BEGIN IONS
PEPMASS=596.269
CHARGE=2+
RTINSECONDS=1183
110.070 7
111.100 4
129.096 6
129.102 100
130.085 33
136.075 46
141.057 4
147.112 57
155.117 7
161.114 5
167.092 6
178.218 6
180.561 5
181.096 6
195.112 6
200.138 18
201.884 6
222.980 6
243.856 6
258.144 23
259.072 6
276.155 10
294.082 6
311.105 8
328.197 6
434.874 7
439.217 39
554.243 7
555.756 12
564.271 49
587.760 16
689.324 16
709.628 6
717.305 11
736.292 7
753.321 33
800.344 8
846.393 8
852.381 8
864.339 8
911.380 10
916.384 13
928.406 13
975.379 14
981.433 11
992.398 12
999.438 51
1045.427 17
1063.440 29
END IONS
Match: KAQM(ox)YDYEK
Confidence: confident, 99%
Could also be: none close
Mods: oxidation on M4 | Elemental formula: C52H78N12O18S | Calculated mass: 1190.5278 Da | Matched intensity: 83% | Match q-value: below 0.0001 | Species: Flavobacterium johnsoniae | Order not shown by the fragments: none
Matched peaks:
| m/z | ion |
|---|---|
| 129.102 | y1-H2O |
| 147.112 | y1 |
| 999.438 | y8-CH4SO |
| 564.271 | precursor-CH4SO(2+) |
| 136.075 | Y immonium |
| 439.217 | y3 |
| 753.321 | b6 |
| 130.085 | y1-NH3 |
| 1063.440 | y8 |
| 258.144 | y2-H2O |
| 200.138 | b2 |
| 1045.427 | b8 |
| 587.760 | precursor-NH3(2+) |
| 689.324 | b6-CH4SO |
| 975.379 | y7-NH3 |
| 928.406 | y7-CH4SO |
| 916.384 | b7 |
| 992.398 | y7 |
| 981.433 | b8-CH4SO |
| 717.305 | y5 |
| 276.155 | y2 |
| 800.344 | y6-CH4SO |
| 852.381 | b7-CH4SO |
| 311.105 | int. M(ox)Y |
| 864.339 | y6 |
| 554.243 | y4 |
| 736.292 | b6-NH3 |
| 328.197 | b3 |

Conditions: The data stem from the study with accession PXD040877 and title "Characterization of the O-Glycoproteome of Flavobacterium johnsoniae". Taxon: Flavobacterium johnsoniae UW101. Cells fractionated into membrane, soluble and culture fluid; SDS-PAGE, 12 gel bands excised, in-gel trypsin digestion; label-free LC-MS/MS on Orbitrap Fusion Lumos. Sample details: strain: UW101; extract: SDS-PAGE gel bands, trypsin digest. Peptides were produced with trypsin as the protease. The spectra were recorded on Orbitrap Fusion Lumos.